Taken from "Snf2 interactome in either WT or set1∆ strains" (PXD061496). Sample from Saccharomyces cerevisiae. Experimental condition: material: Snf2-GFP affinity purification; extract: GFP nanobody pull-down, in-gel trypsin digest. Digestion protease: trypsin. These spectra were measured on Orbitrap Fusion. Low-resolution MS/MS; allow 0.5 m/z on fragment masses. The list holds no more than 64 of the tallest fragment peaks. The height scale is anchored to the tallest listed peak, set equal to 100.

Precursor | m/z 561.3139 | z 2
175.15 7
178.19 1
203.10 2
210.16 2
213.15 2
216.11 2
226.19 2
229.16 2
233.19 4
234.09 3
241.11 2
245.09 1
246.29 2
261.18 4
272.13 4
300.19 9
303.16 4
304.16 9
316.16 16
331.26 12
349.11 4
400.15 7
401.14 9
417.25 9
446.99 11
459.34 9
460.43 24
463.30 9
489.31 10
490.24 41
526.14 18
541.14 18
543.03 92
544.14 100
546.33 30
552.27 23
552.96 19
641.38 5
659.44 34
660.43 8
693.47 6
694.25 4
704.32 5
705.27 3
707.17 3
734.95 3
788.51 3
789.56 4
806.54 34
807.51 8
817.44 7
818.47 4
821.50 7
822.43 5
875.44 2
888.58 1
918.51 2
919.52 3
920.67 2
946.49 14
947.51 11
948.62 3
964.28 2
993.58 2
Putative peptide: SDIFLSKPSK
Conf.: 99%
Theoretical neutral mass: 1120.6128 Da; Share of listed intensity explained: 34%; Source protein: Transcription regulatory protein SNF2 (SNF2, P22082); Position in protein: 1573-1582; Species: Saccharomyces cerevisiae; Observed mass: 1120.613 Da; Termini: one end was not made by the enzyme
Fragment annotation: 175.15 [a2], 203.10 [b2], 216.11 [y2-H2O], 316.16 [b3], 331.26 [y3], 459.34 [y4], 460.43 [y8^2], 463.30 [b4], 546.33 [y5], 552.27 [precursor-H2O^2], 641.38 [y6-H2O], 659.44 [y6], 660.43 [y6 iso1], 788.51 [y7-H2O], 789.56 [y7-NH3], 806.54 [y7], 807.51 [y7 iso1], 888.58 [b8], 919.52 [y8], 920.67 [y8 iso1]